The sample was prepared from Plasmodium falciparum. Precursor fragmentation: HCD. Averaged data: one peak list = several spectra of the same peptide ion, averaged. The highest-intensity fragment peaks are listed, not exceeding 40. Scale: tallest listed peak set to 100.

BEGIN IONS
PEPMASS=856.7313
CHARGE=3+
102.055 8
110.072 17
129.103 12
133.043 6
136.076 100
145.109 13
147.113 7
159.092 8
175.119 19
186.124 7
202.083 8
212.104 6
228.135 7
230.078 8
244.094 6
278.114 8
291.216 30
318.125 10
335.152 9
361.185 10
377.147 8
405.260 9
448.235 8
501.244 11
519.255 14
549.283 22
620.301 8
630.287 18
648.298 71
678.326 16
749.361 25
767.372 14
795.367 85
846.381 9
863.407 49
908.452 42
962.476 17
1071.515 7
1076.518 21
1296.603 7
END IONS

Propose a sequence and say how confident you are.
[iTRAQ4plex]-SEASEFLYSNGYNVNAETLC[Carbamidomethyl]R
Assignment confidence: very high

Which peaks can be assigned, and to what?
102.055 -> imm. E; 133.043 -> imm. C(cam); 136.076 -> imm. Y; 145.109 -> whole tag; 175.119 -> y1; 202.083 -> internal-SN; 278.114 -> internal-YN; 318.125 -> y2-17; 335.152 -> y2; 361.185 -> b2; 448.235 -> y3; 501.244 -> b4-18; 519.255 -> b4; 549.283 -> y4; 620.301 -> y10^2; 630.287 -> b5-18; 648.298 -> b5; 678.326 -> y5; 749.361 -> y6; 767.372 -> a6; 795.367 -> b6; 846.381 -> y7-17; 863.407 -> y7; 908.452 -> b7; 962.476 -> y8; 1071.515 -> b8; 1076.518 -> y9; 1296.603 -> y11

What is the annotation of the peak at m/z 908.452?
The m/z 908.452 peak is b7, meaning the first 7 residues (SEASEFL), charge 1+.

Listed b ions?
b2, b4, b5, b6, b7 and b8.

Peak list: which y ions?
y1, y2, y3, y4, y5, y6, y7, y8, y9, y10 and y11.